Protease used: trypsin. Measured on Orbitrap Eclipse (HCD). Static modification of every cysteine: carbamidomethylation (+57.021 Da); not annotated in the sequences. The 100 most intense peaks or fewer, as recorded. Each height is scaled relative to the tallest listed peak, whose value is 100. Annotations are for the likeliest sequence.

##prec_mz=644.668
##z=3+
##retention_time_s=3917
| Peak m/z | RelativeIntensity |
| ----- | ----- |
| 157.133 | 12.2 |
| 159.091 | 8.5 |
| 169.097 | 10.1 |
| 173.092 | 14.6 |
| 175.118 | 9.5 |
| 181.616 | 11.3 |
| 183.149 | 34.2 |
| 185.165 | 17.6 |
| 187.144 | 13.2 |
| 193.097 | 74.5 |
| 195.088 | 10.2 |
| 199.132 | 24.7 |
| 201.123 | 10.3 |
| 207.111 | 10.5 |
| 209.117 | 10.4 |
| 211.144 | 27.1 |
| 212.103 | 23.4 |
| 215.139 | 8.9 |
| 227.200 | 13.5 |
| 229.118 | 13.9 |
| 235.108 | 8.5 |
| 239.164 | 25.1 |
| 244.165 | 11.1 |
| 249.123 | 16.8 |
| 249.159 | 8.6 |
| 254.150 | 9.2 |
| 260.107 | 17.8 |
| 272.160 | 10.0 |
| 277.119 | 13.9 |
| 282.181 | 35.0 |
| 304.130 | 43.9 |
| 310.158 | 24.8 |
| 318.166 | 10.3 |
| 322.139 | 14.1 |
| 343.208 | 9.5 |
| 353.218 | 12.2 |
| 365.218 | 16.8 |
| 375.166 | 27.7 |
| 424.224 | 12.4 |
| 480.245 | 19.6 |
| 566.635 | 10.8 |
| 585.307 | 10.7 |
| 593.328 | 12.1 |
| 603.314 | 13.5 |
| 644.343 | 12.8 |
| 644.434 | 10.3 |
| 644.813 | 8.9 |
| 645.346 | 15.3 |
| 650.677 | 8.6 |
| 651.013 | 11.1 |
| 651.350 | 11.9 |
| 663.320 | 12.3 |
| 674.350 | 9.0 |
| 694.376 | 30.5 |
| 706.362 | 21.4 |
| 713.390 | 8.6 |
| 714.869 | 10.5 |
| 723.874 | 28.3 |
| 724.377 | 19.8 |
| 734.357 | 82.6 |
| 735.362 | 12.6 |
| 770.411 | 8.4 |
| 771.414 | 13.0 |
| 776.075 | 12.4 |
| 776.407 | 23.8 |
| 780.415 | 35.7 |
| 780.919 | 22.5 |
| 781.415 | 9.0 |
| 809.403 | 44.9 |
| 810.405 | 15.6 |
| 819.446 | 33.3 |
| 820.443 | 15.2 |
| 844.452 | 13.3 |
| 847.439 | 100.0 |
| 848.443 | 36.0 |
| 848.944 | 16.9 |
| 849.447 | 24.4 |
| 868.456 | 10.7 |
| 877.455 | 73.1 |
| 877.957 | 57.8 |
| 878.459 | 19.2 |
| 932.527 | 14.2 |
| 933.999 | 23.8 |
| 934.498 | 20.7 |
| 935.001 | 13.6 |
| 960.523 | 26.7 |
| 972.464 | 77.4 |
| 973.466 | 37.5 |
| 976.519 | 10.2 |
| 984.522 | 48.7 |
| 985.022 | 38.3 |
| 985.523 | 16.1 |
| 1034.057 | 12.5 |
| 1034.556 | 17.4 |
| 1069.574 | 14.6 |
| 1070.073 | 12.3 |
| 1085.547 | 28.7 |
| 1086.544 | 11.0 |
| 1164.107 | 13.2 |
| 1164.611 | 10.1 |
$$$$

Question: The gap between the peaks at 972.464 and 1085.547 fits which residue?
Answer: A difference of 113.083 is observed; it matches leucine or isoleucine (L/I), residue mass 113.084.

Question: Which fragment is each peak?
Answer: 365.22 y3 | 480.25 y4 | 593.33 y5 | 694.38 y6 | 809.40 y7 | 972.46 y8 | 1085.55 y9 | 663.32 b7 | 734.36 b8 | 847.44 b9 | 424.22 b9 2+ | 960.52 b10 | 201.12 y2-NH3 | 706.36 a8 | 819.45 a9 | 932.53 a10 | 735.36 b8 M+1 | 810.41 y7 M+1 | 820.44 a9 M+1 | 848.44 b9 M+1 | 849.45 b9 M+2 | 973.47 y8 M+1 | 1086.54 y9 M+1

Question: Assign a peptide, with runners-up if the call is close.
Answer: GGRSTGFALIYDTLDFAK
Assignment confidence: confident

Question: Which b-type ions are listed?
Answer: b7, b8, b9 and b10.